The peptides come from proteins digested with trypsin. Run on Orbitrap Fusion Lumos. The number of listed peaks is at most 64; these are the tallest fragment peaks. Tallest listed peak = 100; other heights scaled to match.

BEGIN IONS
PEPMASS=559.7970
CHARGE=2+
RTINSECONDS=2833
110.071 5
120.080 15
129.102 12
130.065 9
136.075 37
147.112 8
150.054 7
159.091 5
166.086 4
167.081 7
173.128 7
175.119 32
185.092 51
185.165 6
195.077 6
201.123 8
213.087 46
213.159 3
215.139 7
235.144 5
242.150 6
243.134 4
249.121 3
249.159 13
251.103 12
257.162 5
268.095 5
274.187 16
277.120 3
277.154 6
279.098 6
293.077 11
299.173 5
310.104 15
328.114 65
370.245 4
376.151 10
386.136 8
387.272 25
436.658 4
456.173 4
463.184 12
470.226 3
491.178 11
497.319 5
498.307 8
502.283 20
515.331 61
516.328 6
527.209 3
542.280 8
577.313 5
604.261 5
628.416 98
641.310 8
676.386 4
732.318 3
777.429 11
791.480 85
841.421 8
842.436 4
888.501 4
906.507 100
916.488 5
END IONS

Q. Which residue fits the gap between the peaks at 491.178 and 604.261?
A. That is a gap of 113.083, so it matches leucine or isoleucine (L/I) (residue mass 113.084).

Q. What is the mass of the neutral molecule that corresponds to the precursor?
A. The m/z less the proton mass (1.00728), all multiplied by 2, is 1117.579 Da.

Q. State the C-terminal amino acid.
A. R, that is, arginine.

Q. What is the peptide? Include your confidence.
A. DPDYLQIVR
Assignment confidence: firm, 99%

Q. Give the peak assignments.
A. {"immonium Y": 136.08, "y1": 175.12, "a2": 185.09, "int(IV-CO)": 185.17, "b2-H2O": 195.08, "b2": 213.09, "int(IV)": 213.16, "int(LQ)": 242.15, "int(YL-CO)": 249.16, "int(DY-CO)": 251.10, "y2-NH3": 257.16, "y2": 274.19, "int(YL)": 277.15, "int(DY)": 279.10, "b3-H2O": 310.10, "b3": 328.11, "y3-NH3": 370.25, "int(PDY)": 376.15, "y3": 387.27, "a4": 463.18, "b4": 491.18, "y4-H2O": 497.32, "y4-NH3": 498.31, "y8(2+)": 502.28, "y4": 515.33, "b5": 604.26, "y5": 628.42, "b6": 732.32, "y6": 791.48, "y7-H2O": 888.50, "y7": 906.51}

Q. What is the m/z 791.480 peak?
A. It is y6 at m/z 791.480: the last 6 residues (YLQIVR), charge 1+.

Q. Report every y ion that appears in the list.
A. y1, y2, y3, y4, y5, y6, y7 and y8.